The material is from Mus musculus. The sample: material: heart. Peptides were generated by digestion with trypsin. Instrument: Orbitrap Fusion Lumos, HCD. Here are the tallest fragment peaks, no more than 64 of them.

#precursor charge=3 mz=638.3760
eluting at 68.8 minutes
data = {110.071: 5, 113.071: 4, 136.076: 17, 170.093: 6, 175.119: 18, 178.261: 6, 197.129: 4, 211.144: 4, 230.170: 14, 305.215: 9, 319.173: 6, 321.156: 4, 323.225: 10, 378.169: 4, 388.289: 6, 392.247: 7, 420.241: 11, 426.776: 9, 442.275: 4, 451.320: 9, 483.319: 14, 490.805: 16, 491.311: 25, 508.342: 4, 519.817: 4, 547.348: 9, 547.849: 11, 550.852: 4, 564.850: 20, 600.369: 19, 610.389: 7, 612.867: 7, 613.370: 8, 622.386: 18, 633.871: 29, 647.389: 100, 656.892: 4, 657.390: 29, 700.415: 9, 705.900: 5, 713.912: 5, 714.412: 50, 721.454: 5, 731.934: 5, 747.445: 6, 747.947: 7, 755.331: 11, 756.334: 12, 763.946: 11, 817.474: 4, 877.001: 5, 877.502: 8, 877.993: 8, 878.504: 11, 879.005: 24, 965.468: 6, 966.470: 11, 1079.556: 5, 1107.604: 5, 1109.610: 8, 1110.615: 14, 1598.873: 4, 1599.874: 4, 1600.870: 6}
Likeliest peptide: (tmtpro)-DWK(tmtpro)LDPVLYR, 95%
Monoisotopic mass: 1912.1068 Da
Bonds covered: 5 of 9
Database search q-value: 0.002
Organism: Mus musculus
Measured neutral mass: 1912.106 Da
Residues the ladder does not order: W2-K3, L4-D5, P6-V7, L8-Y9
Explained peaks: 136.076 is imm Y, 175.119 is y1, 305.215 is tag ion, 321.156 is y2-NH3, 392.247 is a1, 420.241 is b1, 519.817 is b3(2+), 633.871 is b5(2+), 647.389 is y5, 731.934 is b7(2+), 747.445 is y9(2+), 747.947 is y9(2+)+i